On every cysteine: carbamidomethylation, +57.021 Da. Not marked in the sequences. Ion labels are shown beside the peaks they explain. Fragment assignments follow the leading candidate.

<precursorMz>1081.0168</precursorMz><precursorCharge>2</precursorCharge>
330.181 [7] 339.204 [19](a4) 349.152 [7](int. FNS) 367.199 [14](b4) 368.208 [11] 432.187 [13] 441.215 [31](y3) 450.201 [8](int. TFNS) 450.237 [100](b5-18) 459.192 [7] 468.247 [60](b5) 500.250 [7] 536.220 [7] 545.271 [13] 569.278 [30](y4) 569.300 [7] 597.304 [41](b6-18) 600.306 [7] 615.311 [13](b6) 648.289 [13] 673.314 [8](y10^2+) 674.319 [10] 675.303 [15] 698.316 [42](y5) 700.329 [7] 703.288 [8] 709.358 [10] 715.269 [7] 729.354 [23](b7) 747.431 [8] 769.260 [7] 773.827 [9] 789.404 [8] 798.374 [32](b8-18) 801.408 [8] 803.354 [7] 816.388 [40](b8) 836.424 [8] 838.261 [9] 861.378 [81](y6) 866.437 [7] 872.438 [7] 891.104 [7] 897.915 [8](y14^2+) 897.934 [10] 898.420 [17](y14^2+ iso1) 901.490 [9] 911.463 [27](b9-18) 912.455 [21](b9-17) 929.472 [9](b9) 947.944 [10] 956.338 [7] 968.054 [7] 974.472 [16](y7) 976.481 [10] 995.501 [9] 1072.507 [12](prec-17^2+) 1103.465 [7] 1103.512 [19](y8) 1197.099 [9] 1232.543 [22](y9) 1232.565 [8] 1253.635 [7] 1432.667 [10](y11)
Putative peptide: (pyro)-QGVVTFNSIEELYEQYMK - 99%
Molecular formula: C98H145N21O32S | Monoisotopic mass: 2160.0085 Da | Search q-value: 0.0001 | Stretches of unproven order: Q1-V4, Y16-K18

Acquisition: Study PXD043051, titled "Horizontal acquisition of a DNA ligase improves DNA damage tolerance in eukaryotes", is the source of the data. Organism of origin: Adineta vaga. The digestion used trypsin. Spectra from timsTOF Pro.